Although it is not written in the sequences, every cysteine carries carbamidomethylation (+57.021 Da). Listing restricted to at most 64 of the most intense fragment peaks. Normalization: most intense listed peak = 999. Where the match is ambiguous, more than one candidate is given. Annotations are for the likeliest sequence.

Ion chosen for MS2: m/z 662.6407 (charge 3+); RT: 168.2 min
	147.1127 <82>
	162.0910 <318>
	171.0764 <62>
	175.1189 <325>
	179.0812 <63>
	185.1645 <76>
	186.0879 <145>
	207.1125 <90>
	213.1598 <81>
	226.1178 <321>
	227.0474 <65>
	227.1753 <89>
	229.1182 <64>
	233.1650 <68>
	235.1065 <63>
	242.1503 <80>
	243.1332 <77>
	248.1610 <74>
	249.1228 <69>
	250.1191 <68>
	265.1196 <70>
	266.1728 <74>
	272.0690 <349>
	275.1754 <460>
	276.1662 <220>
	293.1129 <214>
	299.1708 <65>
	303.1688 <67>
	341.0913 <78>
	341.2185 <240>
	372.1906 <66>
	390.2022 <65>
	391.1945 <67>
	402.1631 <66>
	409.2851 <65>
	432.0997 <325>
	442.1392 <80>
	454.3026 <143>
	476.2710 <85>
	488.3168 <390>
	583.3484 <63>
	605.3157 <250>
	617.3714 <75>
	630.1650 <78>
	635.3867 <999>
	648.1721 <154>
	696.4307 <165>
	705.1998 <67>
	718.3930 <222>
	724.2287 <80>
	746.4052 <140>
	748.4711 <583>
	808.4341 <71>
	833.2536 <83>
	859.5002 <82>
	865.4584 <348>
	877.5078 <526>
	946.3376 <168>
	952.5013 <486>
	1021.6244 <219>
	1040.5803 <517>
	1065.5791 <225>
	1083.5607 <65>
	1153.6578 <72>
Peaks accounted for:
* 175.1189 = y1 +R
* 488.3168 = y4 +SLI
* 635.3867 = y5 +F
* 748.4711 = y6 +I
* 877.5078 = y7 +E
* 1040.5803 = y8 +Y
* 1153.6578 = y9 +I
* 272.0690 = b2 +CQ(-nh3)
* 432.0997 = b3 +C
* 648.1721 = b5 +TD
* 705.1998 = b6 +G
* 833.2536 = b7 +Q
* 946.3376 = b8 +I
* 617.3714 = y5-H2O
* 859.5002 = y7-H2O
* 630.1650 = b5-H2O
* 186.0879 = internal-GQ
* 207.1125 = internal-FS-CO
* 227.1753 = internal-LI
* 235.1065 = internal-FS
* 242.1503 = internal-QI
* 243.1332 = internal-EI
* 265.1196 = internal-YE-CO
* 293.1129 = internal-YE
* 299.1708 = internal-GQI
* 372.1906 = internal-EIF-H2O
* 390.2022 = internal-EIF
* 402.1631 = internal-TDGQ
ID: CQ(-nh3)CTDGQIYEIFSLIR (leaning)
Observed mass: 1984.900 Da

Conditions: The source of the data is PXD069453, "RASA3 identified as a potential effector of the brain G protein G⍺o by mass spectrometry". The sample analysed here came from Mus musculus. Experimental condition: material: whole brain lysate immunoprecipitate; treatment: anti-Gαo IP, GTPγS; dose: 100 µM nucleotide; extract: gel plug in-gel tryptic digest. Protein cleavage by trypsin. Acquisition was done on Q Exactive Plus.